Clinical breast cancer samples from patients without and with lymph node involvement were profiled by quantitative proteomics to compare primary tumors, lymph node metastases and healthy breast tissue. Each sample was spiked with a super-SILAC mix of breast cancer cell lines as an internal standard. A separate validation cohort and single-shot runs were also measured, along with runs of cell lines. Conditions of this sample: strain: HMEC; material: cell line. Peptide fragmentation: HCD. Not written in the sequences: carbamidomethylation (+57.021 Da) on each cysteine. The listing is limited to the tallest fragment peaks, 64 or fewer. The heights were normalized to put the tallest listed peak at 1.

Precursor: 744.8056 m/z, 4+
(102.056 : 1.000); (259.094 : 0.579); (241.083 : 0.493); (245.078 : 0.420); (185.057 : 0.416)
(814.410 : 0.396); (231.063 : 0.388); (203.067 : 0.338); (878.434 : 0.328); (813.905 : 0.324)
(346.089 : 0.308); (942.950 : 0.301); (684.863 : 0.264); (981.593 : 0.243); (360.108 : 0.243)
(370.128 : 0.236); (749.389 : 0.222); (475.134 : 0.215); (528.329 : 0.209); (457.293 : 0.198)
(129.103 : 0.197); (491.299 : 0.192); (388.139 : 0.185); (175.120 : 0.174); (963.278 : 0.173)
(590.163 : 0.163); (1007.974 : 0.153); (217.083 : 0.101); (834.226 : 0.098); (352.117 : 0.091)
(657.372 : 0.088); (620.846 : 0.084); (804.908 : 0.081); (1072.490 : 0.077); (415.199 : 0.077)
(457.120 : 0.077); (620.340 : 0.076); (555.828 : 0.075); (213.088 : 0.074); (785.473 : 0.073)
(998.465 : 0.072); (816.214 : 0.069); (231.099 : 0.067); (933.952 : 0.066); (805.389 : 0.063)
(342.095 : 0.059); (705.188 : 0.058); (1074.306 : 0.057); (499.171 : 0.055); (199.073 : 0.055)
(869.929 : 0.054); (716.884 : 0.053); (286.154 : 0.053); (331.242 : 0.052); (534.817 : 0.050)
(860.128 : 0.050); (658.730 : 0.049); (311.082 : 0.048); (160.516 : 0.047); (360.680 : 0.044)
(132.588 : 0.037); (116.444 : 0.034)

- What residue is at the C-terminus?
  The residue is arginine (R).

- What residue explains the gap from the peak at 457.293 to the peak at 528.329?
  The two peaks differ by 71.036; this matches alanine (A), residue mass 71.037.

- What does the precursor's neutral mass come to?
  2975.193 Da, calculated as (m/z − 1.00728) × 4.

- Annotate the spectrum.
  y1 +R = 175.120, y4 +PGK = 457.293, y5 +A = 528.329, y6 +E = 657.372, y7 +K = 785.473, y9 +PV = 981.593, y9²⁺ = 491.299, y10²⁺ +E = 555.828, y11²⁺ +E = 620.340, y12²⁺ +E = 684.863, y13²⁺ +E = 749.389, y14²⁺ +E = 813.905, y15²⁺ +E = 878.434, y16²⁺ +E = 942.950, b2 +DD = 231.063, b3 +D = 346.089, b4 +E = 475.134, b5 +D = 590.163, b6 +D = 705.188, b7 +E = 834.226, b8 +E = 963.278, y14-H2O²⁺ = 804.908, y14-NH3²⁺ = 805.389, y16-H2O²⁺ = 933.952, y17-H2O²⁺ = 998.465, b4-H2O = 457.120, b7-H2O = 816.214, b9-H2O = 1074.306, a2 = 203.067, int. DE-CO = 217.083, int. EE-CO = 231.099, int. EE-H2O = 241.083, int. DE = 245.078, int. EE = 259.094, int. DDE-H2O = 342.095, int. DDE = 360.108, int. EEE-H2O = 370.128, int. EEE = 388.139, immonium E = 102.056, y11²⁺ 13C = 620.846, y14²⁺ 13C = 814.410

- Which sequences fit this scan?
  DDDEDDEEEEEEEEEEPVKEAPGKR
Confidence: 99%

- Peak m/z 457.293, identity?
  m/z 457.293 is due to y4, that is, the last 4 residues (PGKR), charge 1+.